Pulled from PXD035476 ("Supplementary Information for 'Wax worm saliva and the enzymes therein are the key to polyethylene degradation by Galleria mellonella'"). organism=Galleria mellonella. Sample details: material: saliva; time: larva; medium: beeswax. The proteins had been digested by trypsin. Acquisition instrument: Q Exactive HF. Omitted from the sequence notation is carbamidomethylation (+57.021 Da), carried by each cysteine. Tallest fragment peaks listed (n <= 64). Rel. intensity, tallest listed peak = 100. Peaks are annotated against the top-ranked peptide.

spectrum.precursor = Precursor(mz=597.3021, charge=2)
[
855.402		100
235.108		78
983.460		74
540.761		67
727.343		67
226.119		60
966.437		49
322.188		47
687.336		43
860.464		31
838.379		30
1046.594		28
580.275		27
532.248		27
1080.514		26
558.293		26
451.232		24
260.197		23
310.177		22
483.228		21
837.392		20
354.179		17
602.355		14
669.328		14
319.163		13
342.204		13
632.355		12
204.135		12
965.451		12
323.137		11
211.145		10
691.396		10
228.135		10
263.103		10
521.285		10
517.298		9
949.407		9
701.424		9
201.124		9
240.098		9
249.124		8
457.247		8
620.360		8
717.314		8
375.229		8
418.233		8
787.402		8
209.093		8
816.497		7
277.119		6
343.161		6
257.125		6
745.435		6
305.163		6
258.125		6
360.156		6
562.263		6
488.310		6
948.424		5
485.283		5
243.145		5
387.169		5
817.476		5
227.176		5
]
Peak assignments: [(322.188, "y2+"), (451.232, "y3+"), (580.275, "y4+"), (727.343, "y5+"), (855.402, "y6+"), (983.460, "y7+"), (1080.514, "y8+"), (540.761, "y8++"), (211.145, "b2+"), (305.163, "y2-NH3+"), (562.263, "y4-H2O+"), (837.392, "y6-H2O+"), (838.379, "y6-NH3+"), (965.451, "y7-H2O+"), (966.437, "y7-NH3+"), (483.228, "y7-H2O++"), (532.248, "y8-NH3++"), (226.119, "int PQ"), (249.124, "int FE-CO"), (257.125, "int QQ"), (277.119, "int FE"), (354.179, "int PQQ")]
ID: LPQQFEEFR (near certain)
PTMs: none | Calculated monoisotopic mass: 1192.5877 Da | Precursor error: +1.7 ppm | Matched intensity: 56% | Bond coverage: 7 of 8 | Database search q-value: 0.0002 | Measured neutral mass: 1192.590 Da | Stretches of unproven order: F8-R9